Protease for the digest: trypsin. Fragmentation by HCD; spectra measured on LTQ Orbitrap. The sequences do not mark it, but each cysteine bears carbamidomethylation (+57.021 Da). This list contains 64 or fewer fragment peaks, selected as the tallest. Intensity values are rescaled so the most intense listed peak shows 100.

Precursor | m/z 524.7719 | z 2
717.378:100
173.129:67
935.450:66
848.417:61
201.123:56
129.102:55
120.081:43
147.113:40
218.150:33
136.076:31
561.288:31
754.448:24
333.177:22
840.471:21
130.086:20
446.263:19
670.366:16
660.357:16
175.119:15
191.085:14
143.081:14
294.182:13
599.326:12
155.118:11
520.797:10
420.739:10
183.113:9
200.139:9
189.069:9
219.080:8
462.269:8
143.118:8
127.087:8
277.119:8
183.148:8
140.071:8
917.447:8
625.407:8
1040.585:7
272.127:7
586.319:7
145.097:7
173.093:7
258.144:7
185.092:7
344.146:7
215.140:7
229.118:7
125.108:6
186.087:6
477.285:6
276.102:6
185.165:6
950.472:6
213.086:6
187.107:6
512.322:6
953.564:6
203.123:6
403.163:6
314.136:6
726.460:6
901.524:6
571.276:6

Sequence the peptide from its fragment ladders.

The precursor m/z of 524.7719 at charge 2+ translates to a neutral mass of 1047.529 Da.

The y-ion series, read from the C-terminus, with a start of 19.018 (water plus a proton):
y1 147.113: +128.095 = K
y2 218.150: +71.037 = A
y3 333.177: +115.027 = D
y4 446.263: +113.086 = L/I
y5 561.288: +115.025 = D
y6 660.357: +99.069 = V
y7 717.378: +57.021 = G
y8 848.417: +131.039 = M
y9 935.450: +87.033 = S
From: last y ion; to: whole peptide (MH+); difference: 113.09 = L/I

The spectrum matches LSMGVDLDAK, whose calculated mass is 1047.527 Da. The masses do not tell L from I, so that choice is not read from the ladders.

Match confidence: secure, 99%
Fragment assignments:
147.113 y1
218.150 y2
333.177 y3
446.263 y4
561.288 y5
660.357 y6
717.378 y7
848.417 y8
935.450 y9
201.123 b2
129.102 y1-H2O
130.086 y1-NH3
200.139 y2-H2O
917.447 y9-H2O
183.113 b2-H2O
173.129 a2
189.069 MG internal
191.085 SM-CO internal
219.080 SM internal
229.118 DL internal
272.127 GVD internal
276.102 SMG internal
344.146 DLD internal
403.163 MGVD internal